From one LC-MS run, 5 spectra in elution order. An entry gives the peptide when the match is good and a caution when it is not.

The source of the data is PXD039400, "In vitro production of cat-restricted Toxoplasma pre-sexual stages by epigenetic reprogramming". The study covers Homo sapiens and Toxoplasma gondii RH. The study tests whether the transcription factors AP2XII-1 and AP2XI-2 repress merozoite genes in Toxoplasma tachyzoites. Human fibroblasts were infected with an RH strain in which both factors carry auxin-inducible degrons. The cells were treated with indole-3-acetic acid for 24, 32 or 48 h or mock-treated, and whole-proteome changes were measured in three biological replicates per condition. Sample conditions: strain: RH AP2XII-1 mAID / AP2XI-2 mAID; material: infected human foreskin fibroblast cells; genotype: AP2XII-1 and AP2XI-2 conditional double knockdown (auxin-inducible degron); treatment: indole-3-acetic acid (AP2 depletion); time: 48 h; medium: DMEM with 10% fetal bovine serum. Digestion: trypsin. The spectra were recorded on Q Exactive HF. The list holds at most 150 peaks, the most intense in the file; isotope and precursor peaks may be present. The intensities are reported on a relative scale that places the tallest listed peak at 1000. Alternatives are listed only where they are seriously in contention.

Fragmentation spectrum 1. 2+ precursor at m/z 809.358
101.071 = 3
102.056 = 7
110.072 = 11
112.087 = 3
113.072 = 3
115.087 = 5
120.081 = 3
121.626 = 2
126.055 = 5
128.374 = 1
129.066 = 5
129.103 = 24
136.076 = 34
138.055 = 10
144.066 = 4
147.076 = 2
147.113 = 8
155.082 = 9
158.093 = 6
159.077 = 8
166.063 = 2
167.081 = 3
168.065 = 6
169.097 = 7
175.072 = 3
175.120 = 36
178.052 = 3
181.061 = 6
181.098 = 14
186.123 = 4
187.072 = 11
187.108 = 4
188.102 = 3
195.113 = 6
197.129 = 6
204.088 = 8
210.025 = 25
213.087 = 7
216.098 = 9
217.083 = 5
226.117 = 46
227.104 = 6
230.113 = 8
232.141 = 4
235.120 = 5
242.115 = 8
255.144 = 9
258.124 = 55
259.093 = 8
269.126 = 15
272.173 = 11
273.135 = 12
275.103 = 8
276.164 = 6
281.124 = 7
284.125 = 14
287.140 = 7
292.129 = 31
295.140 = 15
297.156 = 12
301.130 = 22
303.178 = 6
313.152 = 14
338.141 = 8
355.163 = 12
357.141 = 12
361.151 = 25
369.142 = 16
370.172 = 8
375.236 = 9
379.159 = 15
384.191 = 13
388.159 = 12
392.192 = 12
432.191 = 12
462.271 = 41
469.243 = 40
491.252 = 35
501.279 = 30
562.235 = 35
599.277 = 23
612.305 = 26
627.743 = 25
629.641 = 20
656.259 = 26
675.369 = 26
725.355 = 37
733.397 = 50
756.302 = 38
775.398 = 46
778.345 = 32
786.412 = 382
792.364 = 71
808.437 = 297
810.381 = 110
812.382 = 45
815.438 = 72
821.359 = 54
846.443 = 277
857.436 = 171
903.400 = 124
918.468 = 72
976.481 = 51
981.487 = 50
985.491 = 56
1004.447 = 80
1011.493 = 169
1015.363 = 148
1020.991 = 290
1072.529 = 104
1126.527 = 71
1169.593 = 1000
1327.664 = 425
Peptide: none found

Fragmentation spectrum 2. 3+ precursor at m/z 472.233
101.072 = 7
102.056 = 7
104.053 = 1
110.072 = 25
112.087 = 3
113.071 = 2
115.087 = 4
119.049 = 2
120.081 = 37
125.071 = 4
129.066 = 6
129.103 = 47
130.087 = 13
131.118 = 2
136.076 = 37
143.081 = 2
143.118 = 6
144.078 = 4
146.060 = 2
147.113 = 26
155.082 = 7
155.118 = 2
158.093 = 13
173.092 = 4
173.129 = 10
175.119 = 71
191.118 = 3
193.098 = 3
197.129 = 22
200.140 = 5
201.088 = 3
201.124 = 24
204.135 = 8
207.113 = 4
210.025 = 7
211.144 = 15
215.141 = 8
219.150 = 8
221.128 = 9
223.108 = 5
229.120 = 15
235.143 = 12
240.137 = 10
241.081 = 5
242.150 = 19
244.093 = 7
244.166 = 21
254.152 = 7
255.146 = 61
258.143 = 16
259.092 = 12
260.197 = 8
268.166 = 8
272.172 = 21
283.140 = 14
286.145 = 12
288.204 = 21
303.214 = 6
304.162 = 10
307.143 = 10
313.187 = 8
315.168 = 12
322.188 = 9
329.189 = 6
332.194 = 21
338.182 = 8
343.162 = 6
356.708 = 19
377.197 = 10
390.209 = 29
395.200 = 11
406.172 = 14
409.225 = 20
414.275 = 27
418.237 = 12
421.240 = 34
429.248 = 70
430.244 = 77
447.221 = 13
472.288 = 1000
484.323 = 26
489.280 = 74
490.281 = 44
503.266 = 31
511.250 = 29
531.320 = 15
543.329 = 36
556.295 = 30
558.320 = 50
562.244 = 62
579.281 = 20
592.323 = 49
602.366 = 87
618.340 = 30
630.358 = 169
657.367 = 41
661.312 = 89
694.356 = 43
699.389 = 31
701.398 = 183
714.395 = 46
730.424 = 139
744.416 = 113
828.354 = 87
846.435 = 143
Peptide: no confident match

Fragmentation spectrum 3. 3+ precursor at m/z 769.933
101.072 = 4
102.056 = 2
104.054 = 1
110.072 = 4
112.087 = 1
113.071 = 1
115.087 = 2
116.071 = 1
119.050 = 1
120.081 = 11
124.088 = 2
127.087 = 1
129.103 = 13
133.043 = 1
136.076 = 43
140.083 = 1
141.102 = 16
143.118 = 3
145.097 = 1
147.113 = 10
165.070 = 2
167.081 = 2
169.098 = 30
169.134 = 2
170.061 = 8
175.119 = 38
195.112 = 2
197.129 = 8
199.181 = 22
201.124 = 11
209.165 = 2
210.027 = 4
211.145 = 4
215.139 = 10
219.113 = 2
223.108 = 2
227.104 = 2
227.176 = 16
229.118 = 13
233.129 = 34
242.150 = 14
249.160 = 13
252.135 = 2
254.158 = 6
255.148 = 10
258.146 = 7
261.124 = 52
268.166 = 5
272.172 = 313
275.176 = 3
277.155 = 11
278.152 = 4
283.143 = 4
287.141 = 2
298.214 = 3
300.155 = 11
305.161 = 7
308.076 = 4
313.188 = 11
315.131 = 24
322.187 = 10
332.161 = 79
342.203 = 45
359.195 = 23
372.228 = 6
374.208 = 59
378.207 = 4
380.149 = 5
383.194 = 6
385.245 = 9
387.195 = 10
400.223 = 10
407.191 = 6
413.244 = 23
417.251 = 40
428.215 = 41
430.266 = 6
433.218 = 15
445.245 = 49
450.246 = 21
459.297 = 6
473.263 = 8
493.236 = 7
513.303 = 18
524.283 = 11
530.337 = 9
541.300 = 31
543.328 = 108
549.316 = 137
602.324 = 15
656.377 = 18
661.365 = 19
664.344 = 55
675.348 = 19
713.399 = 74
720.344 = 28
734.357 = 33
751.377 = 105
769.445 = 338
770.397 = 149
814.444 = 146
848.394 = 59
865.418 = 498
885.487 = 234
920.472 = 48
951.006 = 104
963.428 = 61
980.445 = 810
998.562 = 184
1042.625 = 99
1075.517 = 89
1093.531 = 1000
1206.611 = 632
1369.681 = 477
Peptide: unassigned
A peptide near this m/z would explain some peaks: APYLLDNSDVQFR [z=2] - 169.098 (b2) | 175.119 (y1) | 322.187 (y2) | 332.161 (b3) | 445.245 (b4) | 450.246 (y3) | 549.316 (y4) | 664.344 (y5) | 751.377 (y6) | 865.418 (y7) | 980.445 (y8) | 1093.531 (y9) | 1206.611 (y10) | 1369.681 (y11)

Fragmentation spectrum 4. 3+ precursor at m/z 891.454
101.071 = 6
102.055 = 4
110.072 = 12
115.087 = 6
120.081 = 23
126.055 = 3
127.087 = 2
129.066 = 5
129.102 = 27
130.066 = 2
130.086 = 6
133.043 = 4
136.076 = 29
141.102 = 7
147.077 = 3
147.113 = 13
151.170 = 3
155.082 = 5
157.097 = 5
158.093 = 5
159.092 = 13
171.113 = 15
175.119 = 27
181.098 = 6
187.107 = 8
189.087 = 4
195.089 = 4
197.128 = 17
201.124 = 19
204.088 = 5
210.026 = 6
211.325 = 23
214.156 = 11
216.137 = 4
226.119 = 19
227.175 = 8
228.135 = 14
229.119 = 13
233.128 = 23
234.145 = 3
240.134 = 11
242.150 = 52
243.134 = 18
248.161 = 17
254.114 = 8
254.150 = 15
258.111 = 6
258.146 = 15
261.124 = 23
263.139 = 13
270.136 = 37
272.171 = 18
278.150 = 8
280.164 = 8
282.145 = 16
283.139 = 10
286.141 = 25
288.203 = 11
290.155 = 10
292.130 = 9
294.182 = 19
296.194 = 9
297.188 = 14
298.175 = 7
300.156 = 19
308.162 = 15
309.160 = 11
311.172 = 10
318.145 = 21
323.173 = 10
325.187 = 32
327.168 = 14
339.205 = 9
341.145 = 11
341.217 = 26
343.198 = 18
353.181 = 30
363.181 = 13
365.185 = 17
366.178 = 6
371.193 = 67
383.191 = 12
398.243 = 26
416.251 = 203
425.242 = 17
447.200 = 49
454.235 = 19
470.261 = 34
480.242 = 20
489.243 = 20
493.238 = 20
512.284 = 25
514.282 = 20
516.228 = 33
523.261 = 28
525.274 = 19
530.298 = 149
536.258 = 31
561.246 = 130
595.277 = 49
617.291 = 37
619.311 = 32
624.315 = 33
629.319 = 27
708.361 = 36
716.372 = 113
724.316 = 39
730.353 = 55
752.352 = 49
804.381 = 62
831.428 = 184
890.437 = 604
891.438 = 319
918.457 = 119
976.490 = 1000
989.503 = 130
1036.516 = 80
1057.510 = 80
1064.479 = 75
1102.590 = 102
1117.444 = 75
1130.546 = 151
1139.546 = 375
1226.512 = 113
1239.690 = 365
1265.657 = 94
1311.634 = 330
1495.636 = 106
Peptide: no peptide assigned
A peptide near this m/z would explain some peaks: AGLEVATYPYWNPATK [z=2] - 129.066 (b2) | 147.113 (y1) | 242.150 (b3) | 248.161 (y2) | 371.193 (b4) | 416.251 (y4) | 470.261 (b5) | 716.372 (y6) | 976.490 (y8) | 1139.546 (y9) | 1311.634 (y11)

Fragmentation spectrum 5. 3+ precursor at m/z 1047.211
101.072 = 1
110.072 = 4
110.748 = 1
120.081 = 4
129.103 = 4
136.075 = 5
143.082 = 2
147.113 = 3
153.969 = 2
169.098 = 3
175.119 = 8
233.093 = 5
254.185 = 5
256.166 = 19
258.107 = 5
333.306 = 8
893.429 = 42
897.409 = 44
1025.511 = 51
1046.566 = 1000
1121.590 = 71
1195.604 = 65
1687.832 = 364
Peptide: no peptide assigned